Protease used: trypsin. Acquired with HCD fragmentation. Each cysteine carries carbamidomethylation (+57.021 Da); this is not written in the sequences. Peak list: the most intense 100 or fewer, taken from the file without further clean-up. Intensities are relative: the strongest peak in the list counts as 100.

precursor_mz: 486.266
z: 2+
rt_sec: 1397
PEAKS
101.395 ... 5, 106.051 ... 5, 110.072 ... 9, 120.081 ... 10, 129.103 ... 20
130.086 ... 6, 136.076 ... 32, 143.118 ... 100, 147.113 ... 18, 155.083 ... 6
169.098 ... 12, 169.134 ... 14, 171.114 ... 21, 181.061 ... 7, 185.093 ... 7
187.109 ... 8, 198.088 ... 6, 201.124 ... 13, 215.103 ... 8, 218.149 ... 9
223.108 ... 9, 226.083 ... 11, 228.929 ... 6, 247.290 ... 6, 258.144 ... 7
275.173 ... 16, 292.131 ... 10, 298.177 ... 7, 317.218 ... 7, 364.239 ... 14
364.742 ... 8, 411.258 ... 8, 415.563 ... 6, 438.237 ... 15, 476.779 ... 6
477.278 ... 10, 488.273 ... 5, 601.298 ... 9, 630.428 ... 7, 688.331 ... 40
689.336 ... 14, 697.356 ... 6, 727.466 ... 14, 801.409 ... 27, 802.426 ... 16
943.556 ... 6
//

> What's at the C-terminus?
Lysine (K).

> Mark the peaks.
y1 147.113
y2 275.173
y3 438.237
y4 601.298
y5 688.331
y6 801.409
b2 171.114
b6 697.356
y1-H2O 129.103
y1-NH3 130.086
y2-NH3 258.144
a2 143.118
internal IS 201.124
internal YQ 292.131
imm. Y 136.076
y5 iso1 689.336

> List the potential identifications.
GIISYYQK (high)

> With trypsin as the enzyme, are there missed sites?
No.

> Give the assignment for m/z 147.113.
m/z: 147.113 | Ion: y1 | Description: the last residue (K), charge 1+